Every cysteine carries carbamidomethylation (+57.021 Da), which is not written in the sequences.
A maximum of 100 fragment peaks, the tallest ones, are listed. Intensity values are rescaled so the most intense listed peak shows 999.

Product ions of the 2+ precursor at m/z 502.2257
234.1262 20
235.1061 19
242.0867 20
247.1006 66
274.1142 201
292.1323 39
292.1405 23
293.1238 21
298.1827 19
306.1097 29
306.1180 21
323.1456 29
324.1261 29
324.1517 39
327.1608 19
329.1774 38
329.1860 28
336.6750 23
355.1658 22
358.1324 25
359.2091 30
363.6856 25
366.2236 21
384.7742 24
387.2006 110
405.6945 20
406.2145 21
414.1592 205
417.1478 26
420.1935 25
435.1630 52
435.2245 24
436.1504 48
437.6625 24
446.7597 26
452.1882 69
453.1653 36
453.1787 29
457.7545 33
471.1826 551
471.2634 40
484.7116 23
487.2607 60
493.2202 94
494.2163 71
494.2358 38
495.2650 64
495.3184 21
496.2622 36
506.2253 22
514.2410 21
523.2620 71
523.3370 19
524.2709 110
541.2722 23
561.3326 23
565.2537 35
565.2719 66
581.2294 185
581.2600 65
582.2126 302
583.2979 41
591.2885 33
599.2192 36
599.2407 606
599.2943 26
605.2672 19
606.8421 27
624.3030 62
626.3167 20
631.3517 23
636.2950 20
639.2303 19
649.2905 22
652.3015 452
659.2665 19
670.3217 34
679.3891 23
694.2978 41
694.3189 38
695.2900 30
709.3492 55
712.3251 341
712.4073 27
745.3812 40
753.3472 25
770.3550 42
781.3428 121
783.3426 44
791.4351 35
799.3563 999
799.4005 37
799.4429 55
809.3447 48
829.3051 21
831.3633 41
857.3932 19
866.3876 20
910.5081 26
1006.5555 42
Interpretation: GFSLQGHEE [firm, 99%]
Modified residues: none; Chemical formula: C43H62N12O16; Protein match: methylmalonate-semialdehyde dehydrogenase (CoA acylating) (iolA, A0A0H3C960); Residues: 354-362; Organism: Caulobacter vibrioides; Precursor neutral mass: 1002.437 Da; Stretches of unproven order: G1-F2, H7-E9
Assignments: {"FS internal": 235.11, "b3": 292.13, "QGH internal": 323.15, "b4-H2O": 387.20, "y3": 414.16, "QGHE internal": 452.19, "y4": 471.18, "parent-H2O 2+": 493.22, "y5-H2O": 581.23, "y5-NH3": 582.21, "y5": 599.24, "y6-H2O": 694.32, "y6": 712.33, "y7-H2O": 781.34, "y7": 799.36}

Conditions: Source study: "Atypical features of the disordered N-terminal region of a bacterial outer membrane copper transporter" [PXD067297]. The sample was taken from Caulobacter vibrioides NA1000. Conditions of this sample: strain: NA1000; medium: PYE. The protease used was trypsin. Instrument used: timsTOF Pro.